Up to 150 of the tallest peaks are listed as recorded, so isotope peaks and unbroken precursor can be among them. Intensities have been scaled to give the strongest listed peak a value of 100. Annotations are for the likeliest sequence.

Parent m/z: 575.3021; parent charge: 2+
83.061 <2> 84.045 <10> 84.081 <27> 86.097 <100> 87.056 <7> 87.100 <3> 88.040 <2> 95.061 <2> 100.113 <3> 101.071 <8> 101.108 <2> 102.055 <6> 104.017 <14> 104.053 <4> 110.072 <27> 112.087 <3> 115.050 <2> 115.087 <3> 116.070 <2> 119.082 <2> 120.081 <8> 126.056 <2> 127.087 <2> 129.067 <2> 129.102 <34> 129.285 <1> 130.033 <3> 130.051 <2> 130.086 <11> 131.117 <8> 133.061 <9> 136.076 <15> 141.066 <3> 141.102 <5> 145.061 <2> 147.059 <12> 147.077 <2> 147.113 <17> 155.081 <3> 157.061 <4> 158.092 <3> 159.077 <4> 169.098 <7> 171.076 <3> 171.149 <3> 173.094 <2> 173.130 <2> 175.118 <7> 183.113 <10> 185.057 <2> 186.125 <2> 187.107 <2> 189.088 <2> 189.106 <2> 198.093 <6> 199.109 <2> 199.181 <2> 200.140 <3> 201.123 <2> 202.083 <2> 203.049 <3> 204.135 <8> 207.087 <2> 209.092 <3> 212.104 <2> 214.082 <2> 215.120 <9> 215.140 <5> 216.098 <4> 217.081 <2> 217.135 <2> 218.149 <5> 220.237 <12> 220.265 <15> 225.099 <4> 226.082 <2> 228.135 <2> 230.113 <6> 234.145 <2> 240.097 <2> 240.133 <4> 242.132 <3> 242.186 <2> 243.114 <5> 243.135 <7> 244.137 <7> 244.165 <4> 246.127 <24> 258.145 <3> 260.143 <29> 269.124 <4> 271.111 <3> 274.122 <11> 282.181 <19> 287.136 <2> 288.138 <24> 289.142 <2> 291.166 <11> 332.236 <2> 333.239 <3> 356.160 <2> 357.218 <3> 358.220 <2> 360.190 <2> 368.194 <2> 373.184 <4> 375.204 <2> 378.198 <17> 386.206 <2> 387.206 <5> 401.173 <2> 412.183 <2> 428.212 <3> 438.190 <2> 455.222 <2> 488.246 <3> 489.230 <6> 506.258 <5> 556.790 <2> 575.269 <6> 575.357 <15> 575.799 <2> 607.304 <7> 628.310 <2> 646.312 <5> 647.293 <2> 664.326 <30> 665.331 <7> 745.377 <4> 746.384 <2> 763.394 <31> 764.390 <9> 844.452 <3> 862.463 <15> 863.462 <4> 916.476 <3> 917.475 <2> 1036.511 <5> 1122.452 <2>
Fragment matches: 147.11: y1, 204.14: y2, 291.17: y3, 378.20: y4, 506.26: y5, 607.30: y6, 664.33: y7, 763.39: y8, 862.46: y9, 1036.51: y10, 288.14: b2, 387.21: b3, 129.10: y1-H2O, 130.09: y1-NH3, 186.13: y2-H2O, 187.11: y2-NH3, 360.19: y4-H2O, 488.25: y5-H2O, 489.23: y5-NH3, 646.31: y7-H2O, 745.38: y8-H2O, 844.45: y9-H2O, 260.14: a2, 141.07: internal-GT-H2O, 145.06: internal-SG, 159.08: internal-GT, 212.10: internal-TQ-H2O, 216.10: internal-QS, 230.11: internal-TQ, 240.13: internal-VGT-H2O, 246.13: internal-C[Propionamide]V-CO, 258.15: internal-VGT, 269.12: internal-GTQ-H2O, 274.12: internal-C[Propionamide]V, 287.14: internal-GTQ, 386.21: internal-VGTQ, 84.05: imm Q-NH3, 84.08: imm K-NH3, 86.10: imm L/I, 101.07: imm Q, 101.11: imm K, 87.10: imm L/I isotope, 289.14: b2 isotope, 665.33: y7 isotope, 746.38: y8-H2O isotope, 863.46: y9 isotope
Possible peptides:
1. IC[Propionamide]VVGTQSSGK 0.90
PTMs: propionamide on C2; Calculated mass: 1148.5860 Da; Matched intensity: 56%; Protein's organism: Plasmodium falciparum; Order taken from the database: none

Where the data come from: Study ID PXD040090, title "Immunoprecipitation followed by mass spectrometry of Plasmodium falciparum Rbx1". Sample source (organism): Plasmodium falciparum 3D7. Recorded for this sample: genotype: episomal PfRbx1-myc expression; treatment: Myc-Trap immunoprecipitation; extract: anti-Myc immunoprecipitate eluate. The digestion used trypsin. Acquired on Q Exactive HF with HCD.